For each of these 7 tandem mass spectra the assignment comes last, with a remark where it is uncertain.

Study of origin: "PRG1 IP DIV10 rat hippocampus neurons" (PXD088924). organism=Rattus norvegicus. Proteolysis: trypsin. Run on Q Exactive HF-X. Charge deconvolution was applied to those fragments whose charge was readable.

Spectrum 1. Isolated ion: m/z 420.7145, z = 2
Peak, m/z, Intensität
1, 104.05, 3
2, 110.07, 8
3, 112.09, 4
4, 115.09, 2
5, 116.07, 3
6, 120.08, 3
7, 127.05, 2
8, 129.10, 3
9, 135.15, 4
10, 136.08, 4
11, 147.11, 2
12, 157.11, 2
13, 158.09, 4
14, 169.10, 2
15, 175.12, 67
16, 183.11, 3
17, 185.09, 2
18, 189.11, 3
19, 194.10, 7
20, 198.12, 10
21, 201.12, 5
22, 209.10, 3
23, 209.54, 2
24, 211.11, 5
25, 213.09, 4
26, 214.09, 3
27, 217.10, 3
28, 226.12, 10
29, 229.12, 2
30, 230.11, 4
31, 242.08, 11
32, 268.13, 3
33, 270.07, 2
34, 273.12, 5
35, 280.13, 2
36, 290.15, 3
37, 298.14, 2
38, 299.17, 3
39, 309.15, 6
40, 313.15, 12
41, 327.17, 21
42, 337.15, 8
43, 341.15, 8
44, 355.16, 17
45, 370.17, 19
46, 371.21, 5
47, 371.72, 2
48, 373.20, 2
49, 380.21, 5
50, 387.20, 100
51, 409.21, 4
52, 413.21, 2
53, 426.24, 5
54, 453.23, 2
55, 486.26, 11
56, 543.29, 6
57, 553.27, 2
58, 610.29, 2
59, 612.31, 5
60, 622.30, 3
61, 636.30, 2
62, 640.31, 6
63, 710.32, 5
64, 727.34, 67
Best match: LDS[Dehydrated]GVPDR (60%); else LD[Dehydrated]SGVPDR (30%)
Positional isomers that this scan does not fully resolve.
Annotation, taking the likeliest candidate:
m/z 175.12: y1
m/z 290.15: y2
m/z 387.20: y3
m/z 486.26: y4
m/z 543.29: y5
m/z 612.31: y6
m/z 727.34: y7
m/z 229.12: b2
m/z 298.14: b3
m/z 355.16: b4
m/z 157.11: y1-H2O
m/z 158.09: y1-NH3
m/z 273.12: y2-NH3
m/z 370.17: y3-NH3
m/z 710.32: y7-NH3
m/z 211.11: b2-H2O
m/z 280.13: b3-H2O
m/z 337.15: b4-H2O
m/z 201.12: a2
m/z 327.17: a4
m/z 127.05: S[Dehydrated]G internal
m/z 213.09: PD internal
m/z 226.12: S[Dehydrated]GV internal
m/z 242.08: DS[Dehydrated]G internal
m/z 112.09: immonium R-NH3

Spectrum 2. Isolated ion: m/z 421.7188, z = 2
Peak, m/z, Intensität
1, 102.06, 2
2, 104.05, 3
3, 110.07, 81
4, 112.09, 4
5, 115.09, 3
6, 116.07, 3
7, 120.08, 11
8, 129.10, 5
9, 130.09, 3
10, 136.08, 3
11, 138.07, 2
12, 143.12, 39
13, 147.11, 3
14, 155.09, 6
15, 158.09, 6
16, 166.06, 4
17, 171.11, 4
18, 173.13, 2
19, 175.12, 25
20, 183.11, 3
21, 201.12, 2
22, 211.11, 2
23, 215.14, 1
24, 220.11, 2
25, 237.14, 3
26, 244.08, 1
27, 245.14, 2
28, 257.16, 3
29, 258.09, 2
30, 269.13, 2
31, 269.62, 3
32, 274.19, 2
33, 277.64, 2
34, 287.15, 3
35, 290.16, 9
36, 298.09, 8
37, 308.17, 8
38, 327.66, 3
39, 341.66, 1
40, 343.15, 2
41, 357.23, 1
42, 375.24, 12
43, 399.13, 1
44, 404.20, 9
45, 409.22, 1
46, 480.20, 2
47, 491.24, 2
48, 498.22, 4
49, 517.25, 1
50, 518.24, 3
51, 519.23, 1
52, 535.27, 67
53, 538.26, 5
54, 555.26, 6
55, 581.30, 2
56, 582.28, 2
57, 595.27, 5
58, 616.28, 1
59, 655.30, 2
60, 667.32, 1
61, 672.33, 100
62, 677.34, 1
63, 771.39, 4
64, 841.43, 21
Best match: AVHC[Carbamidomethyl]TVR (99%)
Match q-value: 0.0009 | From protein: Large ribosomal subunit protein uL5 (Rpl11, P62914) | Protein's organism: Rattus norvegicus | Order taken from the database: none
Annotation:
m/z 175.12: y1
m/z 274.19: y2
m/z 375.24: y3
m/z 535.27: y4
m/z 672.33: y5
m/z 771.39: y6
m/z 171.11: b2
m/z 308.17: b3
m/z 158.09: y1-NH3
m/z 257.16: y2-NH3
m/z 517.25: y4-H2O
m/z 518.24: y4-NH3
m/z 655.30: y5-NH3
m/z 327.66: y5-H2O 2+
m/z 290.16: b3-H2O
m/z 143.12: a2
m/z 173.13: TV-CO internal
m/z 183.11: TV-H2O internal
m/z 201.12: TV internal
m/z 237.14: VH internal
m/z 498.22: VHC[Carbamidomethyl]T internal
m/z 110.07: immonium H
m/z 112.09: immonium R-NH3

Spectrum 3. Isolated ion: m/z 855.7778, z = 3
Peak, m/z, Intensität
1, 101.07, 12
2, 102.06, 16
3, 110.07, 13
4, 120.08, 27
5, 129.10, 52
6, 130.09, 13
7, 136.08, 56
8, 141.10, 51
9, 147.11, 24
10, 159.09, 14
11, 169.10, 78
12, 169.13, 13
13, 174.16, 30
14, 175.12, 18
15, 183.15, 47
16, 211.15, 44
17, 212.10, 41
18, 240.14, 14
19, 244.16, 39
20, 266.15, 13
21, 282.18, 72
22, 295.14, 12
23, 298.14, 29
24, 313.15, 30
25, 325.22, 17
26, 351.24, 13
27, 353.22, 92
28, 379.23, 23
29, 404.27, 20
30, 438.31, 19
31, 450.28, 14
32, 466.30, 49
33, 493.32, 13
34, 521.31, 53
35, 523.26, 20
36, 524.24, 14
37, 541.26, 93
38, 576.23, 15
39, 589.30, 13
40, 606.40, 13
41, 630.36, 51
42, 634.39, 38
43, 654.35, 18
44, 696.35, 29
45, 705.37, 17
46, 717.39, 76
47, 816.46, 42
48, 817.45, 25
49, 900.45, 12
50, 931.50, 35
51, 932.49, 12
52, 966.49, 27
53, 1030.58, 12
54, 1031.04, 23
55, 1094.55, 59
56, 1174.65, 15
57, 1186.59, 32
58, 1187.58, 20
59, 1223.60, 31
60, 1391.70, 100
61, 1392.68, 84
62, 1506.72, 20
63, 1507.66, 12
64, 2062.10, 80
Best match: PAPLAALPNTLDPAEYDVSPETRK (99%)
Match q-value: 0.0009 | Order taken from the database: P1-A2, P8-L11, P13-A14, P20-E21, T22-R23
Annotation:
m/z 147.11: y1
m/z 404.27: y3
m/z 630.36: y5
m/z 717.39: y6
m/z 816.46: y7
m/z 931.50: y8
m/z 1094.55: y9
m/z 1223.60: y10
m/z 1391.70: y12
m/z 696.35: y12 2+
m/z 1506.72: y13
m/z 966.49: y17 2+
m/z 169.10: b2
m/z 266.15: b3
m/z 379.23: b4
m/z 450.28: b5
m/z 521.31: b6
m/z 634.39: b7
m/z 1174.65: b12
m/z 129.10: y1-H2O
m/z 130.09: y1-NH3
m/z 141.10: a2
m/z 351.24: a4
m/z 606.40: a7
m/z 183.15: PL-CO internal
m/z 211.15: PL internal
m/z 212.10: PN internal
m/z 282.18: APL internal
m/z 298.14: PAE internal
m/z 313.15: PNT internal
m/z 466.30: PLAAL internal
m/z 541.26: PNTLD internal
m/z 576.23: PAEYD internal
m/z 102.06: immonium E
m/z 136.08: immonium Y

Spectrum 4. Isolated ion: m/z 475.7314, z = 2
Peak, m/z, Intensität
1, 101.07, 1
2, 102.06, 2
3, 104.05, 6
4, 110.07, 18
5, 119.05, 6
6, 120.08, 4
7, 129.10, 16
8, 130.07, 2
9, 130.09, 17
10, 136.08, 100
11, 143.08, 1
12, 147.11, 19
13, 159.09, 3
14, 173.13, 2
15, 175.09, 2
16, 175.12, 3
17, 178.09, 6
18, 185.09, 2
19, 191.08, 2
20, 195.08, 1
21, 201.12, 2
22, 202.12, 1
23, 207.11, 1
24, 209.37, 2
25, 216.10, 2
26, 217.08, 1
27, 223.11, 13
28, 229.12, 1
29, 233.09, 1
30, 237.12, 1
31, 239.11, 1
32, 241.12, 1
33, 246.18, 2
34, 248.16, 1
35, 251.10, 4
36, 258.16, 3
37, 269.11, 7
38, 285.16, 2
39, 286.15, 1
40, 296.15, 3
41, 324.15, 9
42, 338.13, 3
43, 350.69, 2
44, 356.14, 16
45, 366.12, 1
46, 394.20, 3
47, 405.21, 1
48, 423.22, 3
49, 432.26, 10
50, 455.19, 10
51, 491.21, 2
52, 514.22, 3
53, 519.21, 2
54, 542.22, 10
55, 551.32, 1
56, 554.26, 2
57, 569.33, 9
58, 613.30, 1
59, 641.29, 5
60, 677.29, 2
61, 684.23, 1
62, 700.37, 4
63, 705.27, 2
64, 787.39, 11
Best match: YAM[Oxidation]HWVK (95%)
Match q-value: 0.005 | Order taken from the database: A2-M3
Annotation:
m/z 147.11: y1
m/z 246.18: y2
m/z 432.26: y3
m/z 569.33: y4
m/z 285.16: y4 2+
m/z 787.39: y6
m/z 394.20: y6 2+
m/z 519.21: b4
m/z 705.27: b5
m/z 129.10: y1-H2O
m/z 130.09: y1-NH3
m/z 251.10: b4-H2O 2+
m/z 641.29: b5-CH4SO
m/z 207.11: a2
m/z 491.21: a4
m/z 677.29: a5
m/z 258.16: WV-CO internal
m/z 286.15: WV internal
m/z 296.15: HW-CO internal
m/z 324.15: HW internal
m/z 356.14: AM[Oxidation]H internal
m/z 423.22: HWV internal
m/z 542.22: AM[Oxidation]HW internal
m/z 104.05: immonium M
m/z 110.07: immonium H
m/z 136.08: immonium Y
m/z 159.09: immonium W

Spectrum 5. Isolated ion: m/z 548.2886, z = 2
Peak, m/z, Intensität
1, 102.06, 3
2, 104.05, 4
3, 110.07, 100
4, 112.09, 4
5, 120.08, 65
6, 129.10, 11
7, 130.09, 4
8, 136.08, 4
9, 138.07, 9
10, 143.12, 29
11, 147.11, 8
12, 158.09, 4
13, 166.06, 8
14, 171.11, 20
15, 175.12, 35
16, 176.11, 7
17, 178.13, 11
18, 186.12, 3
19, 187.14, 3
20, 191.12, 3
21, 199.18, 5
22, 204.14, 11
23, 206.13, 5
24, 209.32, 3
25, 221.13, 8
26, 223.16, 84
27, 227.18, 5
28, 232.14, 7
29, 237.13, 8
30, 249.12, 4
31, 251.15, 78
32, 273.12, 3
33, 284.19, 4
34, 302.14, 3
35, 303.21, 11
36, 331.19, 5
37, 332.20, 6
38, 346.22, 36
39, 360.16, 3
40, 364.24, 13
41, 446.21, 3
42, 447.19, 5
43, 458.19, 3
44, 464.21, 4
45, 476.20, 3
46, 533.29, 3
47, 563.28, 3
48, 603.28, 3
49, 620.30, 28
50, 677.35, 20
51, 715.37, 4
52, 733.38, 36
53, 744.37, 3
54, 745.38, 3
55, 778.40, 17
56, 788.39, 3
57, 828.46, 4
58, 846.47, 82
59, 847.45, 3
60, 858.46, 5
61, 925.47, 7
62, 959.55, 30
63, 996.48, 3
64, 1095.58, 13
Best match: IGFTGSTEVGK (90%)
Order taken from the database: I1-G2, G5-S6, T7-E8
Annotation:
m/z 147.11: y1
m/z 204.14: y2
m/z 303.21: y3
m/z 533.29: y5
m/z 677.35: y7
m/z 778.40: y8
m/z 925.47: y9
m/z 171.11: b2
m/z 563.28: b6
m/z 129.10: y1-H2O
m/z 130.09: y1-NH3
m/z 186.12: y2-H2O
m/z 143.12: a2
m/z 102.06: immonium E
m/z 120.08: immonium F

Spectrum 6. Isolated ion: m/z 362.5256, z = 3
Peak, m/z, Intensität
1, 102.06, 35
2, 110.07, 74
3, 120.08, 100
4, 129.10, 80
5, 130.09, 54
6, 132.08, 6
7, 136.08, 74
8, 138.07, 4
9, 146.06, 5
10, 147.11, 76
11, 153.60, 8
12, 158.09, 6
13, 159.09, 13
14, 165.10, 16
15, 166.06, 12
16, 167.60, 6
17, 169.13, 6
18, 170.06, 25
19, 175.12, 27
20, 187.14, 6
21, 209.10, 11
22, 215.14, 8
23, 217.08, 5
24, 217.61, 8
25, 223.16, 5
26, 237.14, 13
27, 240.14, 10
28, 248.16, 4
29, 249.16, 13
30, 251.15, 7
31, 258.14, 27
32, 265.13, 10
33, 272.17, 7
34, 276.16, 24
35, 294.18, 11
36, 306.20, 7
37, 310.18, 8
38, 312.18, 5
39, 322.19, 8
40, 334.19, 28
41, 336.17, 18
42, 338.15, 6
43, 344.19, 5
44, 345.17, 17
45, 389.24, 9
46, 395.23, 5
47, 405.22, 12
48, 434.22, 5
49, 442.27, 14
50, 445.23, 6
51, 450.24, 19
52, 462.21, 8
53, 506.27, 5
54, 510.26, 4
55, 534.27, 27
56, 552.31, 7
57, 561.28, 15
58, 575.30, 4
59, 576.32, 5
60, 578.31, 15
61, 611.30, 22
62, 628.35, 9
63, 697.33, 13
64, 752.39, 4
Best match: PVHAEYLEK (99%)
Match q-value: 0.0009 | From protein: Diphosphoinositol polyphosphate phosphohydrolase 3-alpha (Nudt11, D3ZYH3) | Protein's organism: Rattus norvegicus | Order taken from the database: P1-V2
Annotation:
m/z 147.11: y1
m/z 276.16: y2
m/z 389.24: y3
m/z 552.31: y4
m/z 752.39: y6
m/z 445.23: y7 2+
m/z 334.19: b3
m/z 167.60: b3 2+
m/z 405.22: b4
m/z 534.27: b5
m/z 697.33: b6
m/z 129.10: y1-H2O
m/z 130.09: y1-NH3
m/z 258.14: y2-H2O
m/z 169.13: a2
m/z 506.27: a5
m/z 209.10: HA internal
m/z 338.15: HAE internal
m/z 102.06: immonium E
m/z 110.07: immonium H
m/z 136.08: immonium Y

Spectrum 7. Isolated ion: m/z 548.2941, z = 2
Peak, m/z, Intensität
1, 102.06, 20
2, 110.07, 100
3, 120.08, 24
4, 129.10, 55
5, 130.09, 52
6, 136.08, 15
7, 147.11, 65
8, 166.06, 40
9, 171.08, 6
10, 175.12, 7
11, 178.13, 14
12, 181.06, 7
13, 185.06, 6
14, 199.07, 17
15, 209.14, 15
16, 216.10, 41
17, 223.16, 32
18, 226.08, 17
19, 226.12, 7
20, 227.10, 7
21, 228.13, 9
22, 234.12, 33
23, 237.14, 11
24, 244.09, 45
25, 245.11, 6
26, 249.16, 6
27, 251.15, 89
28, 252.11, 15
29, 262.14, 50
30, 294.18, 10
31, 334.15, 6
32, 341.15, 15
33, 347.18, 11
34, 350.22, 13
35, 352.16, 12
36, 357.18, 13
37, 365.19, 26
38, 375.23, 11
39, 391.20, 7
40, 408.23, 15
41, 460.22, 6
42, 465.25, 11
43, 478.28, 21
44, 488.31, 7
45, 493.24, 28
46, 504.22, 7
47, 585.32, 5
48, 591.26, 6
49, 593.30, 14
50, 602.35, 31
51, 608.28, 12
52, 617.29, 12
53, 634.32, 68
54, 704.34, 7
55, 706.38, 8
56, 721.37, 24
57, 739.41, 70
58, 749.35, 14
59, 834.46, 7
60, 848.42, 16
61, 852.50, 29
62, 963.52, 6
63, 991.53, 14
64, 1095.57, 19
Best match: NELHNLLDK (99%)
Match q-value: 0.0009 | Order taken from the database: N1-E2
Annotation:
m/z 147.11: y1
m/z 262.14: y2
m/z 375.23: y3
m/z 488.31: y4
m/z 602.35: y5
m/z 739.41: y6
m/z 852.50: y7
m/z 244.09: b2
m/z 357.18: b3
m/z 608.28: b5
m/z 721.37: b6
m/z 834.46: b7
m/z 129.10: y1-H2O
m/z 130.09: y1-NH3
m/z 245.11: y2-NH3
m/z 585.32: y5-NH3
m/z 963.52: y8-H2O
m/z 226.08: b2-H2O
m/z 704.34: b6-NH3
m/z 216.10: a2
m/z 223.16: LH-CO internal
m/z 228.13: NL internal
m/z 251.15: LH internal
m/z 252.11: HN internal
m/z 365.19: LHN internal
m/z 478.28: LHNL internal
m/z 102.06: immonium E
m/z 110.07: immonium H